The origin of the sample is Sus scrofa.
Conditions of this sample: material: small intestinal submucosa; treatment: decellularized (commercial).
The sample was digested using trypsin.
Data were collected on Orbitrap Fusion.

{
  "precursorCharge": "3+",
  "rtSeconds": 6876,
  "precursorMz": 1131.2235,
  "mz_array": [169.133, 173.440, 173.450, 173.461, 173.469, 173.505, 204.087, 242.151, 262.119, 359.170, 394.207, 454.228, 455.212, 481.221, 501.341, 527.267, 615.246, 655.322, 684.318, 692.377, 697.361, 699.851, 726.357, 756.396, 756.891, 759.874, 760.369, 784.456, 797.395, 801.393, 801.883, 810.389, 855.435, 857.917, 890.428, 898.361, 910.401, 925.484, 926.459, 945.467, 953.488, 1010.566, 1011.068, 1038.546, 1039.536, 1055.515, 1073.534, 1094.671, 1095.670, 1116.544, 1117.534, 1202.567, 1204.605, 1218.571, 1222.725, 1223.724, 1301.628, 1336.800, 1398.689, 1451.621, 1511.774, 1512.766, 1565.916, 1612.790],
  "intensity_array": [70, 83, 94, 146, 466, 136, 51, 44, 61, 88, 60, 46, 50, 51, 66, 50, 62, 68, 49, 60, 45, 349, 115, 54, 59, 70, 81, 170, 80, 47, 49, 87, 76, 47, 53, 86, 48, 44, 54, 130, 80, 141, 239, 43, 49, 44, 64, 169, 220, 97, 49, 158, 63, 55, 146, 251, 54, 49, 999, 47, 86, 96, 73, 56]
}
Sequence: NFPPAQAGGLYTM[+15.9949]SSQLTLPVEQC[+58.0055]PADQILK 99%
Calculated monoisotopic mass: 3390.6476 Da
Error: +0.3 ppm
Bonds covered: 15 of 30
Neutral mass: 3390.649 Da
Residues the ladder does not order: N1-F2, P4-A5, G8-L10, T12-T18, P25-D27, Q28-K31
Assigned peaks: b2 = 262.12; b3 = 359.17; PPAQ internal = 394.21; PVEQ internal = 454.23; y4 = 501.34; b5 = 527.27; PVEQC[+58.0055] internal = 615.25; b6 = 655.32; y12 2+ = 699.85; b7 = 726.36; y13 2+ = 756.40; y13 2+ M+1 = 756.89; y7 = 784.46; a10 = 925.48; y8 = 945.47; b10 = 953.49; y9-H2O = 1055.52; y9 = 1073.53; b11 = 1116.54; y10 = 1202.57; y11 = 1301.63; y12 = 1398.69; y13 = 1511.77; y13 M+1 = 1512.77